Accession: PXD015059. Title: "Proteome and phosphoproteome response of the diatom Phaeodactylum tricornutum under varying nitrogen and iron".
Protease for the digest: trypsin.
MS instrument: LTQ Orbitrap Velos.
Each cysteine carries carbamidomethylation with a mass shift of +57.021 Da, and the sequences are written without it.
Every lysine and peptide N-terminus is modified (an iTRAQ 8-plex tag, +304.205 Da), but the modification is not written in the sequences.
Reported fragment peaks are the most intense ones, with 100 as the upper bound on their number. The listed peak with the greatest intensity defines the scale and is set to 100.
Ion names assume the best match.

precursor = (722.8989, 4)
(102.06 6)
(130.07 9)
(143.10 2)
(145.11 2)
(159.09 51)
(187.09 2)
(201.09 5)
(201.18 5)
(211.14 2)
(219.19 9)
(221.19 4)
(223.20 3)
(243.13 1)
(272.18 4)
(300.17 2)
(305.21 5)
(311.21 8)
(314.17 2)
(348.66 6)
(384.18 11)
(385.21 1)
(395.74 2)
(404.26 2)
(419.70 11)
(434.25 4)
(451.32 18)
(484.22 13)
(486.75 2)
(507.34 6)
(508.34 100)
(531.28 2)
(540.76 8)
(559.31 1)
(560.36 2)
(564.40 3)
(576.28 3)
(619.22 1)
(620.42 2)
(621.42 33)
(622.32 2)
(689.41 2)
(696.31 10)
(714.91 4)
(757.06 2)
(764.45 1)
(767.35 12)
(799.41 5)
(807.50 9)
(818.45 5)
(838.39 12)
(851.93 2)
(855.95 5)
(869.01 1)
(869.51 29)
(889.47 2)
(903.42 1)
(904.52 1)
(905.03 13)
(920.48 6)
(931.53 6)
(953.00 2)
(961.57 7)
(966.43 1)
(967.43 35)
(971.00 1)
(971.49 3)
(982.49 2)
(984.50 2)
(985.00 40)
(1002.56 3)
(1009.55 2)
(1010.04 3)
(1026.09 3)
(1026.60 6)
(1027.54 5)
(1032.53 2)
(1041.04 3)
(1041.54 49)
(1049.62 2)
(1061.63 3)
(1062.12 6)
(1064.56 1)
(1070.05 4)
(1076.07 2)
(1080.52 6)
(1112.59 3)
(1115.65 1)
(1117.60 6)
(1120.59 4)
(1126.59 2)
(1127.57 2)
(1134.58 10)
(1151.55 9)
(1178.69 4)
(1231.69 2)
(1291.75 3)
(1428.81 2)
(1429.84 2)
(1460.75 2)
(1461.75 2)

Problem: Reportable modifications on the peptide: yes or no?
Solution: Yes, the peptide bears oxidation on M2.

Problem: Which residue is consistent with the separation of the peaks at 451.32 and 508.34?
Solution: It works out to 57.02, which fits glycine (G) (residue mass 57.02).

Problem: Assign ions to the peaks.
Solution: 451.32 y1 +K, 508.34 y2 +G, 621.42 y3 +L, 311.21 y3++, 807.50 y4 +W, 404.26 y4++, 1049.62 y6 +EL, 1291.75 y8 +LE, 1428.81 y9 +H, 714.91 y9++, 764.45 y10++ +V, 869.51 y12++ +PL, 905.03 y13++ +A, 961.57 y14++ +L, 1026.09 y15++ +E, 434.25 b1 +E, 696.31 b3 +M(ox)D, 767.35 b4 +A, 838.39 b5 +A, 967.43 b6 +E, 1080.52 b7 +L, 1151.55 b8 +A, 1460.75 b11 +PLV, 799.41 b12++ +H, 855.95 b13++ +L, 920.48 b14++ +E, 985.00 b15++ +E, 1041.54 b16++ +L, 1134.58 b17++ +W, 395.74 y4-NH3++, 1032.53 b16-H2O++, 201.09 int. AE, 211.14 int. PL, 243.13 int. EL, 272.18 int. LW-CO, 300.17 int. LW, 314.17 int. AEL, 560.36 int. PLVHL, 102.06 immonium E, 159.09 immonium W, 1026.60 y15++ isotope, 1461.75 b11 isotope

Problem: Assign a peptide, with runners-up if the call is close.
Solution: {"EM(ox)DAAELAPLVHLEELWLGK": "confident"}

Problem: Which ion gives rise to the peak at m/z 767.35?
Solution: The peak at m/z 767.35 is assigned to b4, which represents the first 4 residues (EMDA), charge 1+.

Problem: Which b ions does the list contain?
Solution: b1, b3, b4, b5, b6, b7, b8, b11, b12, b13, b14, b15, b16 and b17.

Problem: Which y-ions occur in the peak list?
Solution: y1, y2, y3, y4, y6, y8, y9, y10, y12, y13, y14 and y15.

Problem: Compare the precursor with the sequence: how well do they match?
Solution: The error is +1.7 ppm, given a calculated m/z of 722.8976.